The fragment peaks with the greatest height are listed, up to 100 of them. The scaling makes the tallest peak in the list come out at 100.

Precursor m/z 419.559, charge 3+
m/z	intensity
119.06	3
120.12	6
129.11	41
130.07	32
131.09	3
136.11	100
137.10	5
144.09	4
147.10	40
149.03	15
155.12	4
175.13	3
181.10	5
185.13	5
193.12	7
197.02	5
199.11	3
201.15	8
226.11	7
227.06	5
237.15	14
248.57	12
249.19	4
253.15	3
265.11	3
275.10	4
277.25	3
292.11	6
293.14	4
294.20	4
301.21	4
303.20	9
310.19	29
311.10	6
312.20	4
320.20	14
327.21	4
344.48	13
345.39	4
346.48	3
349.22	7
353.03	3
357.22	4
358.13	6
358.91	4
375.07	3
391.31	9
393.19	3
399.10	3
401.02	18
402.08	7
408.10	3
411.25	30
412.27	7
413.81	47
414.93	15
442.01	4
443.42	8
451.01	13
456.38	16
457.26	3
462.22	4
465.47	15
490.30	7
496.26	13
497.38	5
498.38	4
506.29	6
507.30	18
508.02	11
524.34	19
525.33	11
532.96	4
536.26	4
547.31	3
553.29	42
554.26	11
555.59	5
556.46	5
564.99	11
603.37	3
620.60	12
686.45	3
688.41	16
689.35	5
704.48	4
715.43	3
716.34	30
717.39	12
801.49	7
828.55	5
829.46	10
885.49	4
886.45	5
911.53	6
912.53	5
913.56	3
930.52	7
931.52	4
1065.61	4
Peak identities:
  147.10 y1+ +K
  310.19 y2+ +Y
  411.25 y3+ +T
  524.34 y4+ +L
  344.48 y5++ +Y
  451.01 y7++ +RG
  564.99 y9++ +DL
  357.22 b3+ +QDL
  129.11 y1-H2O+
  226.11 b2-H2O+
  496.26 b4-NH3+
  465.47 b8-H2O++
  507.30 y8++ or y4-NH3+
  413.81 p-H2O+++
  136.11 Y immonium
  412.27 y3+ M+1
  497.38 b4-NH3+ M+1
Peptide candidates:
1. QDLRGYLTYK (secure)
Modifications: none
Formula: C57H89N15O17
Intensity explained: 41%
Source protein: Uncharacterized protein (Ccel_0183, B8I4L7)
Position in protein: 264-273
Taxon: Ruminiclostridium cellulolyticum
Precursor neutral mass: 1255.655 Da

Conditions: Conditions of this sample: organism: Ruminiclostridium cellulolyticum + Desulfovibrio vulgaris + Methanospirillum hungatei + Methanosaeta concilii; strain: H10 + Hildenborough + JF-1 + GP6; material: cells (quad-culture cell pellet); medium: modified VM medium with 10 g/L cellulose. Peptides were generated by digestion with trypsin. The peptide ions were fragmented by HCD; the mass spectrometer was LTQ Orbitrap Elite. Low-resolution MS/MS; allow 0.5 m/z on fragment masses.